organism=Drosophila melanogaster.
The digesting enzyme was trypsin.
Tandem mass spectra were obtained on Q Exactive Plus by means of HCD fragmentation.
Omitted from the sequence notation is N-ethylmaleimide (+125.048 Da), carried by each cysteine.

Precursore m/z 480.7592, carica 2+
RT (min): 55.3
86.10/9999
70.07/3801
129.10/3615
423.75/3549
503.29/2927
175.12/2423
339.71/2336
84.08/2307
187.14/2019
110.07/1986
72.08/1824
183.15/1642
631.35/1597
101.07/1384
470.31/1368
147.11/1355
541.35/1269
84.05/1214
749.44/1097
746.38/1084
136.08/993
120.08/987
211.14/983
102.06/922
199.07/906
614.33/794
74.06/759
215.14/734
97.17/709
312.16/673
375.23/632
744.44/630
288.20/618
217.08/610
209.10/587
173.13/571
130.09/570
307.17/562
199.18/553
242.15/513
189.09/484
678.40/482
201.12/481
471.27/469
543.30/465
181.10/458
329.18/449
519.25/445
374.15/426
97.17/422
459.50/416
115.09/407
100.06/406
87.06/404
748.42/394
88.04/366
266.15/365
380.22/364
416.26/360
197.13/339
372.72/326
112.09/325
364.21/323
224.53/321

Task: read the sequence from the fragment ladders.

The neutral mass calculated from the precursor m/z 480.7592 and charge 2+ is 959.504 Da.

Take water plus a proton (19.018) as the start and read the y series from the C-terminus:
y1 175.12: +156.10 = R
y2 288.20: +113.08 = L/I
y3 416.26: +128.06 = Q
y4 503.29: +87.03 = S
y5 631.35: +128.06 = Q
y6 744.44: +113.09 = L/I
How far from the last y ion to MH+? 216.07 = a gap that could be D + T, or E + S

Reading, N- to C-terminus: <216.07>LQSQLR (unresolved stretches are given as masses). Any L could be I.

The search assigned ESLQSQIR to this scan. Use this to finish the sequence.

216.07 = ES (calculated 216.075)
Whole peptide: calculated 959.504 Da, measured 959.504.

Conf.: almost certain
Fragment ions: 86.10 imm(L/I), 503.29 y4, 175.12 y1, 631.35 y5, 101.07 imm(Q), 84.05 imm(E-H2O), 102.06 a1, 199.07 b2-H2O, 614.33 y5-NH3, 312.16 b3-H2O, 744.44 y6, 288.20 y2, 217.08 b2, 307.17 y5-H2O++, 189.09 a2, 329.18 internal-SLQ, 416.26 y3, 372.72 y6++, 112.09 imm(R-NH3), 364.21 y6-NH3++